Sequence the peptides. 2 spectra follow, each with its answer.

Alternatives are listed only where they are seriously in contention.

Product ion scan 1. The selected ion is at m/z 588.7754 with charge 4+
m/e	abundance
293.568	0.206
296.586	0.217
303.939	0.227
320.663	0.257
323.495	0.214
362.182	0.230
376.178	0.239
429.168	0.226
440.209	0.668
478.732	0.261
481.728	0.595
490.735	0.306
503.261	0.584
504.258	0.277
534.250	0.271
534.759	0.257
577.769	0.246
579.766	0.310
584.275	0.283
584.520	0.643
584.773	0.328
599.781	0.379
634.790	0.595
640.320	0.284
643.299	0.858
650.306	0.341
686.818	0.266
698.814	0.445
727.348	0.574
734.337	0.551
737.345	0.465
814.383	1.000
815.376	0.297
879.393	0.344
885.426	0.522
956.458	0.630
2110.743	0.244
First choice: [-17.0265]-QSGTRHTQTSSGGQAASSHEQAR
Assignment confidence: 99%
Next best: none close
Modified residues: cyclisation to pyroglutamate on the N-terminus; Calculated mass: 2351.0599 Da; Bond coverage: 13 of 22; Measured neutral mass: 2351.072 Da; Order not fixed by the main ion series: Q1-H6, E20-R23
Labelled peaks: 503.261 [y4]; 640.320 [y5]; 320.663 [y5^2+]; 727.348 [y6]; 814.383 [y7]; 885.426 [y8]; 956.458 [y9]; 478.732 [y9^2+]; 362.182 [y10^3+]; 599.781 [y12^2+]; 643.299 [y13^2+]; 686.818 [y14^2+]; 737.345 [y15^2+]; 650.306 [b6]; 376.178 [b7^2+]; 879.393 [b8]; 440.209 [b8^2+]; 490.735 [b9^2+]; 534.250 [b10^2+]; 577.769 [b11^2+]; 634.790 [b13^2+]; 698.814 [b14^2+]; 734.337 [b15^2+]; 481.728 [b9-H2O^2+]; 584.275 [precursor-H2O^4+]; 584.520 [precursor-NH3^4+]; 584.773 [precursor-NH3^4+ 13C]

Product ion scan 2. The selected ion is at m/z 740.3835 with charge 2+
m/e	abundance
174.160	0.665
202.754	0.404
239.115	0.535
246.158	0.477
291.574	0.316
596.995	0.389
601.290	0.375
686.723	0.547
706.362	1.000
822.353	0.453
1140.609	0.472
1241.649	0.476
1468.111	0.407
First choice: THTYYQVLIDAR
Assignment confidence: 90%
Next best: none close
Modified residues: none; Calculated mass: 1478.7518 Da; Bond coverage: 3 of 11; Measured neutral mass: 1478.752 Da; Order not fixed by the main ion series: T1-H2, Y4-D10, A11-R12
Labelled peaks: 246.158 [y2]; 1140.609 [y9]; 1241.649 [y10]; 239.115 [b2]

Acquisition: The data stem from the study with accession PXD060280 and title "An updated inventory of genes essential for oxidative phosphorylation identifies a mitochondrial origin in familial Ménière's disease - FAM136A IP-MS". The sample was taken from Homo sapiens. Proteins were subjected to digestion with trypsin. Data were collected with HCD fragmentation on Orbitrap Exploris 480.